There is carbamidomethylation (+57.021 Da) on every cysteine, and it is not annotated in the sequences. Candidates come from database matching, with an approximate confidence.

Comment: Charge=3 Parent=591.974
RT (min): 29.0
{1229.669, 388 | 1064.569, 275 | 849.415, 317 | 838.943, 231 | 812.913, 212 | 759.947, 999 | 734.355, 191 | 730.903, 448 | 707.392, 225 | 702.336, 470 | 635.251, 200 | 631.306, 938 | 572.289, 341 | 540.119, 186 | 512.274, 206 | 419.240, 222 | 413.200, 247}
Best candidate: PTDVVVADKFAPDANSK
Confidence: 90%
Next best: -
Elemental formula: C78H124N20O27 | Matched intensity: 47% | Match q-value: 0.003 | Species: Arabidopsis thaliana | Observed mass: 1772.900 Da | Specificity: one end was not made by the enzyme
Interpreted peaks: 631.306 [y(6)]; 702.336 [y(7)]; 730.903 [y(14) 2+]; 849.415 [y(8)]; 413.200 [b(4)]; 838.943 [y(16) 2+]; 512.274 [b(5)]

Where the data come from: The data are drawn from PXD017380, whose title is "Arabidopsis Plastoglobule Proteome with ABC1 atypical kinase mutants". Sample organism: Arabidopsis thaliana. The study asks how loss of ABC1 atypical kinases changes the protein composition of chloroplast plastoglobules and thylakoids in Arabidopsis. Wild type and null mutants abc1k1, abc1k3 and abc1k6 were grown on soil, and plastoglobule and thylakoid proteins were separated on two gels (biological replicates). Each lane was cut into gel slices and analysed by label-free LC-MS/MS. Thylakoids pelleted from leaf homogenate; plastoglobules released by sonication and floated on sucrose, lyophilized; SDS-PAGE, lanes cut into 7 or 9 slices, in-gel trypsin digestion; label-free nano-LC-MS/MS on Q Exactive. Recorded for this sample: strain: Col-0; time: 2.5 weeks growth; medium: soil, 16 hour photoperiod. Digestion: trypsin. The instrument in this experiment was Q Exactive.